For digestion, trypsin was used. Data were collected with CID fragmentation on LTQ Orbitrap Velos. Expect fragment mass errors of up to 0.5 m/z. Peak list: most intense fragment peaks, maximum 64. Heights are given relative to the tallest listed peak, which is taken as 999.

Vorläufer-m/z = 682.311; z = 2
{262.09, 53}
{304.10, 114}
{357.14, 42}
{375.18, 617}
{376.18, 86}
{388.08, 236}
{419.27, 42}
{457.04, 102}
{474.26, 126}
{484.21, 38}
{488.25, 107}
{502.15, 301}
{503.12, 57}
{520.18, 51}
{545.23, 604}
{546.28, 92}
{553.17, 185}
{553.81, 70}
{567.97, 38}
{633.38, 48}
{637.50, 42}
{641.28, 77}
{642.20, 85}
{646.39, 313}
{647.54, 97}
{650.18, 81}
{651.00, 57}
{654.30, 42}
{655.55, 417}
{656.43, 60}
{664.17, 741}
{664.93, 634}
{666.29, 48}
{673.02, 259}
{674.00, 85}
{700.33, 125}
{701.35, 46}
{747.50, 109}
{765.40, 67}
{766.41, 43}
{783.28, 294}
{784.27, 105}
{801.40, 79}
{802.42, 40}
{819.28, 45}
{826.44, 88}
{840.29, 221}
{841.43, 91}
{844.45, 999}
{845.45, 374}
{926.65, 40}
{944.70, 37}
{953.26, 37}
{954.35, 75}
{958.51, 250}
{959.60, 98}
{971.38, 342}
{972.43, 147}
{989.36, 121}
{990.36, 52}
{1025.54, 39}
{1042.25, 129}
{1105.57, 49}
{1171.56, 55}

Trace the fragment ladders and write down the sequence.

From precursor m/z 682.311 and charge 2+, the neutral mass comes to 1362.607 Da.

Stepping through the y ions from the C-terminus, beginning from water plus a proton (19.018):
y2 304.10: +285.08 = possibly E + R, or V + W (order not shown)
y3 375.18: +71.08 = A
y4 488.25: +113.07 = L/I
y5 545.23: +56.98 = G
y6 646.39: +101.16 = T
y7 747.50: +101.11 = T
y8 844.45: +96.95 = P
y9 958.51: +114.06 = N
y10 1105.57: +147.06 = perhaps F, or M(+15.99)
Remainder from the last y ion to MH+: 258.04 = perhaps E + E

b ladder, starting at 1.007 for a proton, read from the N-terminus:
b 520.18: +519.17 = an unassigned stretch
b 819.28: +299.10 = possibly L/I + W (order not shown)
b 989.36: +170.08 = possibly A + V, or G + L/I (order not shown)
Difference between MH+ less water and the last b ion: 356.24 = an unassigned stretch

These steps get as far as [258.04][147.06]NPTTGLA[285.08], leaving the gaps open. Leu and Ile weigh the same, so both are written L.

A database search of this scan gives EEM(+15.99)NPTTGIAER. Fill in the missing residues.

258.04: EE, 258.085 by calculation
147.06: M(+15.99), 147.035 by calculation
285.08: ER, 285.144 by calculation
Peptide mass: 1362.609 Da (calculated).

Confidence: 0.99
Fragment annotation: 304.10: y_2 | 357.14: y_3-H2O | 375.18: y_3 | 376.18: y_3 M+1 | 388.08: b_3-H2O | 488.25: y_4 | 502.15: b_4-H2O | 520.18: b_4 | 545.23: y_5 | 546.28: y_5 M+1 | 553.17: y_10++ | 646.39: y_6 | 647.54: y_6 M+1 | 700.33: b_6-H2O | 747.50: y_7 | 801.40: b_7-H2O | 802.42: b_7-H2O M+1 | 819.28: b_7 | 826.44: y_8-H2O | 844.45: y_8 | 845.45: y_8 M+1 | 958.51: y_9 | 959.60: y_9 M+1 | 971.38: b_9-H2O | 972.43: b_9-H2O M+1 | 989.36: b_9 | 990.36: b_9 M+1 | 1105.57: y_10 | 1171.56: b_11-H2O